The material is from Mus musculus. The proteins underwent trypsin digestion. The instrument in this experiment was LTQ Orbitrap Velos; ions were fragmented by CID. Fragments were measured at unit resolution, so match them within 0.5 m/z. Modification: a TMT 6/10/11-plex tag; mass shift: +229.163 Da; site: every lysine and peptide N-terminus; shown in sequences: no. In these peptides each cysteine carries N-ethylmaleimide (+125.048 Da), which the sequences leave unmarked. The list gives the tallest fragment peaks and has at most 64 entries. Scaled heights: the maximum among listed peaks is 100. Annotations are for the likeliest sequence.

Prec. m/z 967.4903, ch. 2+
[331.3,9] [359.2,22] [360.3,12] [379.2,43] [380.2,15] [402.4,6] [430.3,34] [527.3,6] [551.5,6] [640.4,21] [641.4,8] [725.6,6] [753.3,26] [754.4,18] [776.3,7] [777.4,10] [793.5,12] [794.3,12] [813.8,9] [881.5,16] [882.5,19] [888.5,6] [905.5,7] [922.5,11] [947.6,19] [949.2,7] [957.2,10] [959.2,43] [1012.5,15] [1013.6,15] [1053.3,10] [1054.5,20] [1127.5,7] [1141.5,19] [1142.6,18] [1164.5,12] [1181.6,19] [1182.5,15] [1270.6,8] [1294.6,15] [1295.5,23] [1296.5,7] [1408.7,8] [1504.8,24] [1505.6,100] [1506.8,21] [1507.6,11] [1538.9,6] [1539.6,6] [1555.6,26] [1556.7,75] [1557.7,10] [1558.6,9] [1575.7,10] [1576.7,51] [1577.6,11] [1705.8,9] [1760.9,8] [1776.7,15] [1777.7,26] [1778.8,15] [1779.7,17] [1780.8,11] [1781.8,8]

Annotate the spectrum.
y3+ (379.2), y7+ (793.5), y8+ (922.5), y9+ (1053.3), y10+ (1181.6), y11+ (1294.6), y13+ (1504.8), y14+ (1575.7), b1+ (359.2), b2+ (430.3), b3+ (527.3), b4+ (640.4), b6+ (881.5), b7+ (1012.5), b8+ (1141.5), b12+ (1555.6), y7-NH3+ (776.3), y8-NH3+ (905.5), y10-NH3+ (1164.5), b12-NH3+ (1538.9), a1+ (331.3), a2+ (402.4), a5+ (725.6), b5+ or y13++ (753.3), y3+ 13C (380.2), b4+ 13C (641.4), y10+ 13C (1182.5)

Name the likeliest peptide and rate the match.
EAPILQMEQNGDFGR
Certainty: 99%
Could also be: none found

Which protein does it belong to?
La-related protein 4 (Larp4, Q8BWW4), residues 424 to 438.

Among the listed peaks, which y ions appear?
y3, y7, y8, y9, y10, y11, y13 and y14.

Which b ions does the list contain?
b1, b2, b3, b4, b6, b7, b8 and b12.

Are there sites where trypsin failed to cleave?
No missed cleavages.